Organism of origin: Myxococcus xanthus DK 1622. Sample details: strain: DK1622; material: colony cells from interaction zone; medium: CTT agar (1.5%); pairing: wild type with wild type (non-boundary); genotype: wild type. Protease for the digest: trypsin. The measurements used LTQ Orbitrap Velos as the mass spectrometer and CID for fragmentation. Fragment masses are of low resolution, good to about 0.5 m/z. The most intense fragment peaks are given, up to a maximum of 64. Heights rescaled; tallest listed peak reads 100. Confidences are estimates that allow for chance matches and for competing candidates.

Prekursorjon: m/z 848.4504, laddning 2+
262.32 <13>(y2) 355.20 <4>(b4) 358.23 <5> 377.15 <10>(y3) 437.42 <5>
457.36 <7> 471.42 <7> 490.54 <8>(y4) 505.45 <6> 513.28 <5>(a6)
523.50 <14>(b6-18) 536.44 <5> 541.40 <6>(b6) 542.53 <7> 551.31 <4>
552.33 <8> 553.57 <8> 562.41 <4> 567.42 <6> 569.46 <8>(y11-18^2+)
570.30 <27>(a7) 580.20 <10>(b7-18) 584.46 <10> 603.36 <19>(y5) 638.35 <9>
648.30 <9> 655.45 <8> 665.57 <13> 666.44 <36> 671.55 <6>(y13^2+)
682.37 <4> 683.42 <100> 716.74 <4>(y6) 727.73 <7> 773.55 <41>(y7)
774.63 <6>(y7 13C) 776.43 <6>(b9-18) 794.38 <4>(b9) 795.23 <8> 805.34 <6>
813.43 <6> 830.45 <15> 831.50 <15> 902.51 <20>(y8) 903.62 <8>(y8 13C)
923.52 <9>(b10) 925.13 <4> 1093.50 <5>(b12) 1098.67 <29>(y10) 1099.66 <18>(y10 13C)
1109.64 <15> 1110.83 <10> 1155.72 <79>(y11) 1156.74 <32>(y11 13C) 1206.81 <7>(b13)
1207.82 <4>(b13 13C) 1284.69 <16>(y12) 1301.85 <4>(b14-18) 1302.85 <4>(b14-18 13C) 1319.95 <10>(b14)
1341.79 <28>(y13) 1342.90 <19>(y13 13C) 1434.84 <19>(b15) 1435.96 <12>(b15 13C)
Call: GPSLGEGPVEGLLIDSR
P(correct): 99%
Modified residues: none; Molecular formula: C73H122N20O26; Calculated mass: 1694.8839 Da; Precursor error: +1.4 ppm; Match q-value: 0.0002; Taxon: Myxococcus xanthus